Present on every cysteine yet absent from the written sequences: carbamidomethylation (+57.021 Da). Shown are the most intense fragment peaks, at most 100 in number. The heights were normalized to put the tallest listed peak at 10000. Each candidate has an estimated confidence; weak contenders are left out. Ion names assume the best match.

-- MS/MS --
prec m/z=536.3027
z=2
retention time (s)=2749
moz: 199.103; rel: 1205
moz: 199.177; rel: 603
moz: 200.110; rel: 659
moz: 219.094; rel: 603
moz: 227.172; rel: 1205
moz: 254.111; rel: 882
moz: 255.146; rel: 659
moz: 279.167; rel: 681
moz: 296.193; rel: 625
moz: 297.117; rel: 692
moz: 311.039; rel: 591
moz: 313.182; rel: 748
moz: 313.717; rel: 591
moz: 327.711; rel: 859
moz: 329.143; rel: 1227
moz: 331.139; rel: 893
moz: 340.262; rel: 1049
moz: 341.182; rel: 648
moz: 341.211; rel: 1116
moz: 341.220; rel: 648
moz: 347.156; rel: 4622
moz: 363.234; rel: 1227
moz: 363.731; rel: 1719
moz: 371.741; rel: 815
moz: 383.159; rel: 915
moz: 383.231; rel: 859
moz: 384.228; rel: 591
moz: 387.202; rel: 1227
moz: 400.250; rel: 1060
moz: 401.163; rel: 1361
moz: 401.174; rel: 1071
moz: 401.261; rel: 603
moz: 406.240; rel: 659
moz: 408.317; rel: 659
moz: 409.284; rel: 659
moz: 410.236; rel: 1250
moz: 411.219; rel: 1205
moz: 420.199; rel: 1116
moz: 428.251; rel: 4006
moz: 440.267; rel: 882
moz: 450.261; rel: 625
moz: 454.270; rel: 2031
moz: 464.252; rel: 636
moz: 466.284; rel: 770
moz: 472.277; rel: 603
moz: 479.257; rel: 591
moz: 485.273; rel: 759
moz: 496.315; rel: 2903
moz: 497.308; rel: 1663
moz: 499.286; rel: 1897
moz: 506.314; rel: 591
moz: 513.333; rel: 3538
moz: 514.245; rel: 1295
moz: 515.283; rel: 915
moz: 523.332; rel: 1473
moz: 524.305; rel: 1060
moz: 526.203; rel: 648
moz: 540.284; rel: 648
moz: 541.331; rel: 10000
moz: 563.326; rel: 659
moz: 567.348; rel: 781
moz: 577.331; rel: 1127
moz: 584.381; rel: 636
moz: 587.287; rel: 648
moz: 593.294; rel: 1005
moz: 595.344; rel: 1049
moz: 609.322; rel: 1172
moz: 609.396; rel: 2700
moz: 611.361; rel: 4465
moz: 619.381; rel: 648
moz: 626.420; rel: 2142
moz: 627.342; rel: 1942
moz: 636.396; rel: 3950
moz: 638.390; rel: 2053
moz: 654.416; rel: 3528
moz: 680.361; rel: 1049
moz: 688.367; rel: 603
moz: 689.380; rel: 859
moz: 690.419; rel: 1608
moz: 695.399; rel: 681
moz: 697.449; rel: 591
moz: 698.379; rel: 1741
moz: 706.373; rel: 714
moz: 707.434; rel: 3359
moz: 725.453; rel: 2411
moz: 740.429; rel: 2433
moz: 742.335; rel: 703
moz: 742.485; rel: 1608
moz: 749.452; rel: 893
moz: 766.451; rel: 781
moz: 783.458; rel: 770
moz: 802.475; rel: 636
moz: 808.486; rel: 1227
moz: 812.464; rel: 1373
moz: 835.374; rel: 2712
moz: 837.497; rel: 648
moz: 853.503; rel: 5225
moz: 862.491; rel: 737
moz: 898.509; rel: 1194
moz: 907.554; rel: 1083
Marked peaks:
* 219.094 = y2 +AE
* 347.156 = y3 +Q
* 227.172 = b2 +LL
* 428.251 = b4 +SN
* 541.331 = b5 +L
* 654.416 = b6 +L
* 725.453 = b7 +A
* 853.503 = b8 +Q
* 329.143 = y3-H2O
* 401.163 = y4-NH3
* 514.245 = y5-NH3
* 627.342 = y6-NH3
* 296.193 = b3-H2O
* 410.236 = b4-H2O
* 411.219 = b4-NH3
* 523.332 = b5-H2O
* 524.305 = b5-NH3
* 636.396 = b6-H2O
* 707.434 = b7-H2O
* 199.177 = a2
* 400.250 = a4
* 513.333 = a5
* 626.420 = a6
Proposed peptides:
1. LLSNLLAQAE	0.99
PTMs: none | Molecular formula: C47H82N12O16 | Calculated mass: 1070.5972 Da | Precursor error: -5.9 ppm | Matched intensity: 41% | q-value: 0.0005 | Source protein: Glucose-6-phosphate isomerase (pgi, B8GY92) | Location: 414-423 | Species: Caulobacter vibrioides | Specificity: one end was not made by the enzyme | Order taken from the database: S3-N4, A9-E10

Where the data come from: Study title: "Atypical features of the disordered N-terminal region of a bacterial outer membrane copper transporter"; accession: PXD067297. The sample material stems from Caulobacter vibrioides NA1000. Sample details: strain: NA1000; medium: PYE. Cleaved with trypsin. Data were collected on timsTOF Pro.